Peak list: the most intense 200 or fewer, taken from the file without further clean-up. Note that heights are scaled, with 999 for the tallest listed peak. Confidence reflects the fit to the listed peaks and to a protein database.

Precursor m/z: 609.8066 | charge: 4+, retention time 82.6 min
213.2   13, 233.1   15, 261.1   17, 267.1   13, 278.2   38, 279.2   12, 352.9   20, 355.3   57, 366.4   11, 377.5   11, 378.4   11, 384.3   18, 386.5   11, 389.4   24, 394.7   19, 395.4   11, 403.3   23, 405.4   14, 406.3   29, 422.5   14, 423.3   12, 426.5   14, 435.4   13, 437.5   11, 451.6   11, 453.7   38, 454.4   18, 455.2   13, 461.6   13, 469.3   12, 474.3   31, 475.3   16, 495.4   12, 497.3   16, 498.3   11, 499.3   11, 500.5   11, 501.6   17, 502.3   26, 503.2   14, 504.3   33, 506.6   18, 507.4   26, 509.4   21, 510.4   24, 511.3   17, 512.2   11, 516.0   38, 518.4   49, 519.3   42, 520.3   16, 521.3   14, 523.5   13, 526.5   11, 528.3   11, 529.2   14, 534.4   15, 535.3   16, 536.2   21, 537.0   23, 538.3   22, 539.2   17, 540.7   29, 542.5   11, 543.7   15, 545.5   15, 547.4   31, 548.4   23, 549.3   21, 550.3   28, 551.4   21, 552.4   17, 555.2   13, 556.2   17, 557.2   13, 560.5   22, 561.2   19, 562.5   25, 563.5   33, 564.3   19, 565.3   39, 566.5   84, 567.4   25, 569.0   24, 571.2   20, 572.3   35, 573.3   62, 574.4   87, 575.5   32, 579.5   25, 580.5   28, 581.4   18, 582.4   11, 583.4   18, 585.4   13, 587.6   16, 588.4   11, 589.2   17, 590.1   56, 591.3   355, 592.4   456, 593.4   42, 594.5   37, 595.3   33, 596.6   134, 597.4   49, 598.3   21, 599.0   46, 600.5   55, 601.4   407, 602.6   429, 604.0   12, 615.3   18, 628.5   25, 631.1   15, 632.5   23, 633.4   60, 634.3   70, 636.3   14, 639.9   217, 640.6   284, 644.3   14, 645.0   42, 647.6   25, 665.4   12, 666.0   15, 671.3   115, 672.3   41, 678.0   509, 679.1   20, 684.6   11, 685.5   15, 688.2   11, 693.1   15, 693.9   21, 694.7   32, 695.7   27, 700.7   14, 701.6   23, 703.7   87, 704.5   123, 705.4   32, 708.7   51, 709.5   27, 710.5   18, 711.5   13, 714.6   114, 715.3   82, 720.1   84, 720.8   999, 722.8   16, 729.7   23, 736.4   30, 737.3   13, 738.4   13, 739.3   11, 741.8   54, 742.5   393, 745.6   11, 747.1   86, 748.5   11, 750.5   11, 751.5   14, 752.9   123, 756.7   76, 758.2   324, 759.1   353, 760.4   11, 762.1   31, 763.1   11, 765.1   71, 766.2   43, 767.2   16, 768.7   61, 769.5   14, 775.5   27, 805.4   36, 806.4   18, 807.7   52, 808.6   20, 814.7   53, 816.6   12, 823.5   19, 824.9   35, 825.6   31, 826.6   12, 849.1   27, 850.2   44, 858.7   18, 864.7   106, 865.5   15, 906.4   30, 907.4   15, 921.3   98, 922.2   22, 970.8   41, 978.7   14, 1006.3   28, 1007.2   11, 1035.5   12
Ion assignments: 504.3 is y4, 633.4 is y5, 704.5 is y6, 805.4 is y7, 906.4 is y8, 703.7 is y12²⁺, 602.6 is y15³⁺, 678.0 is y17³⁺, 720.8 is y18³⁺, 278.2 is b2, 406.3 is b3, 705.4 is y6 isotope, 806.4 is y7 isotope, 907.4 is y8 isotope
Top candidate: YNQLIRIEEELETTAEYHGK (secure, 99%)
Modifications: none | Calculated mass: 2435.1969 Da | Share of listed intensity explained: 24% | Bonds covered: 9 of 19 | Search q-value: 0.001 | Source protein: Enolase (eno, O51312) | Taxon: Borreliella burgdorferi | Precursor neutral mass: 2435.197 Da | Order not fixed by the main ion series: Y1-N2, R6-E8, E9-E12, Y17-K20

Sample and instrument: Species sampled: Borreliella burgdorferi. Protein digestion was performed with trypsin. Mass spectrometer: LTQ Orbitrap Velos. Fragmentation method: CID. The fragment scans are low resolution (about ±0.5 m/z).